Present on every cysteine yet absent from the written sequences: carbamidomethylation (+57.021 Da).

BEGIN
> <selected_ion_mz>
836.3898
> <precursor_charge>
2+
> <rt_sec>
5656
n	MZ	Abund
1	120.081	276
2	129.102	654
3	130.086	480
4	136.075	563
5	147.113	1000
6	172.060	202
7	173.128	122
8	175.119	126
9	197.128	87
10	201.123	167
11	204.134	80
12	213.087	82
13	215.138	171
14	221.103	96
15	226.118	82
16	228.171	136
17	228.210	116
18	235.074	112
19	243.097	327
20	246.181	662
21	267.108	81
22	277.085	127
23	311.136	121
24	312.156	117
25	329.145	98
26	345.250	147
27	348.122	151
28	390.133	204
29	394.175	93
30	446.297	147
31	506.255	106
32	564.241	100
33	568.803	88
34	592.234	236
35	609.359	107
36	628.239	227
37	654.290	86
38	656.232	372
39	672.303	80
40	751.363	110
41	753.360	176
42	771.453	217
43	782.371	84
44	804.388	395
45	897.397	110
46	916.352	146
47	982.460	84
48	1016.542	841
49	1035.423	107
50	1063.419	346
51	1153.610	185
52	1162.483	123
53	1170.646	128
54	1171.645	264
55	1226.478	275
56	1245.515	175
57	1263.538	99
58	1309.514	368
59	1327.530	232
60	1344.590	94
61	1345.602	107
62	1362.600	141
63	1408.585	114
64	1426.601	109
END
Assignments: 147.11 (y1 +K); 246.18 (y2 +V); 345.25 (y3 +V); 446.30 (y4 +T); 609.36 (y5 +Y); 1016.54 (y8 +PYF); 1153.61 (y9 +H); 172.06 (b1 +(ac)-E); 243.10 (b2 +A); 390.13 (b3 +M(ox)); 656.23 (b5 +EH); 916.35 (b7 +PY); 1063.42 (b8 +F); 1226.48 (b9 +Y); 1327.53 (b10 +T); 1426.60 (b11 +V); 129.10 (y1-H2O); 130.09 (y1-NH3); 228.17 (y2-H2O); 592.23 (b5-CH4SO); 1162.48 (b9-CH4SO); 1263.54 (b10-CH4SO); 1309.51 (b10-H2O); 1362.60 (b11-CH4SO); 1408.59 (b11-H2O); 628.24 (a5); 1035.42 (a8); 804.39 (prec-CH4SO²⁺); 173.13 (int(TV-CO)); 201.12 (int(TV)); 267.11 (int(EH)); 277.09 (int(M(ox)E)); 348.12 (int(AM(ox)E)); 672.30 (int(PYFYT)); 120.08 (imm. F); 136.08 (imm. Y)
Peptide: (ac)-EAM(ox)EHPYFYTVVK, 90%
PTMs: acetylation on the N-terminus and oxidation on M3
Formula: C78H110N16O23S
Calculated mass: 1670.7650 Da
Share of listed intensity explained: 75%
Cleavages seen: 11 of 12

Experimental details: Organism: Homo sapiens. Experimental condition: strain: MOLM-14; material: cells; genotype: NRAS G12C; extract: multiplexed kinase inhibitor bead enrichment. The peptides come from proteins digested with trypsin. These are HCD spectra acquired on Q Exactive HF.